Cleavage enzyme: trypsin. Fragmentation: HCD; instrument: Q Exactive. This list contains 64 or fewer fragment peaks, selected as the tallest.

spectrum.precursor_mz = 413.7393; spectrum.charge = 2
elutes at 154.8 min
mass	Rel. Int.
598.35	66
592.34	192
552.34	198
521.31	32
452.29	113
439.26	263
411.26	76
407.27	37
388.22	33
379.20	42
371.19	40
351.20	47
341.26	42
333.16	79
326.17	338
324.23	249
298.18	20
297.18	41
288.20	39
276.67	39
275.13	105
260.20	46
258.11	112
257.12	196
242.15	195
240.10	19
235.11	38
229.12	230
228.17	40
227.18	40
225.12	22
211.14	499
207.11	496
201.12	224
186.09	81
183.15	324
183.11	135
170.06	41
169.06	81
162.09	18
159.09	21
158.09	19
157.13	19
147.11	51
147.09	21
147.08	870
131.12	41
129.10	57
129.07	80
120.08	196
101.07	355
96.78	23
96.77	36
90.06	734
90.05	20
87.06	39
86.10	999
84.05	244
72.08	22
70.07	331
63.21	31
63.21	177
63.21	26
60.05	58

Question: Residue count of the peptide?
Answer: 7 amino acid residues.

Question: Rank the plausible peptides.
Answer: VEPILQQ
Conf.: fairly high

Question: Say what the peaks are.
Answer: P immonium = 70.07, V immonium = 72.08, E-H2O immonium = 84.05, L/I immonium = 86.10, Q immonium = 101.07, y1-H2O = 129.07, y1 = 147.08, int(PI-CO) = 183.15, a2 = 201.12, int(PI) = 211.14, int(IL) = 227.18, b2 = 229.12, int(LQ) = 242.15, y2-H2O = 257.12, y2-NH3 = 258.11, y2 = 275.13, a3 = 298.18, int(PIL) = 324.23, b3 = 326.17, y3-NH3 = 371.19, y3 = 388.22, a4 = 411.26, b4 = 439.26, int(PILQ) = 452.29, b5 = 552.34, y5 = 598.35

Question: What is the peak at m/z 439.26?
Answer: m/z 439.26 is due to b4, that is, the first 4 residues (VEPI), charge 1+.

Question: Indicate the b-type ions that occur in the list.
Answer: b2, b3, b4 and b5.

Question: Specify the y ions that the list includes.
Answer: y1, y2, y3 and y5.

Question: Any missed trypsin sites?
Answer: No missed cleavages.